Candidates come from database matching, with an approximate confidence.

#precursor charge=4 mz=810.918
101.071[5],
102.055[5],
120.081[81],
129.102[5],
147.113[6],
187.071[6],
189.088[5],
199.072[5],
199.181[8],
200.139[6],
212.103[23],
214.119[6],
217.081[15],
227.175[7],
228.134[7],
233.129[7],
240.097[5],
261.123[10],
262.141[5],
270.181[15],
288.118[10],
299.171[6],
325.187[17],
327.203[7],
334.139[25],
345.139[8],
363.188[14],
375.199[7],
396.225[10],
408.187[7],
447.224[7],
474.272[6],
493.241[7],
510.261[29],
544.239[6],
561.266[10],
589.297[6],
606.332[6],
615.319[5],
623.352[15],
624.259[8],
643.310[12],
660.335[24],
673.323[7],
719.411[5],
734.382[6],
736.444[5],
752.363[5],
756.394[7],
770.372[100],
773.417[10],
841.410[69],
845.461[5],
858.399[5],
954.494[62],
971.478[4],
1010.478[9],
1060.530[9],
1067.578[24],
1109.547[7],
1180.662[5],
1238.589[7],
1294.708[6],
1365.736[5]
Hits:
- ADFLNVISEAFSEQPNLANLLIAPYFTDK (prob. 0.99)
Formula: C150H226N34O46 | Matched intensity: 87% | Backbone bonds with an ion: 20 of 28 | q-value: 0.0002 | Protein: 6-phosphogluconate dehydrogenase, NAD(+)-dependent, decarboxylating (gntZ, P12013) | Residues: 368-396 | Taxon: Bacillus subtilis
Peaks accounted for: immonium Q at 101.071, immonium E at 102.055, immonium F at 120.081, y1-H2O at 129.102, y1 at 147.113, b2 at 187.071, internal SE-CO at 189.088, internal SE-H2O at 199.072, internal LL-CO at 199.181, internal LN-CO at 200.139, internal PN at 212.103, internal NV at 214.119, internal SE at 217.081, internal LL at 227.175, internal LN at 228.134, internal PY-CO at 233.129, internal PY at 261.123, y2 at 262.141, internal SEA at 288.118, internal NLA at 299.171, internal PNL at 325.187, internal LNV at 327.203, b3 at 334.139, internal SEQ at 345.139, y3 at 363.188, internal PNLA at 396.225, b4 at 447.224, internal FLNV at 474.272, y4 at 510.261, b5-NH3 at 544.239, b5 at 561.266, internal PNLANL at 623.352, b6-NH3 at 643.310, b6 at 660.335, y5 at 673.323, y6-H2O at 752.363, b7-NH3 at 756.394, y6 at 770.372, b7 at 773.417, y7 at 841.410, y15²⁺ at 845.461, y8 at 954.494, b9-H2O at 971.478, b10 at 1060.530, y9 at 1067.578, y10 at 1180.662, y11 at 1294.708, y12 at 1365.736

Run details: The sample is from Bacillus subtilis subsp. subtilis str. 168. Protease: trypsin. Mass spectrometer: Q Exactive.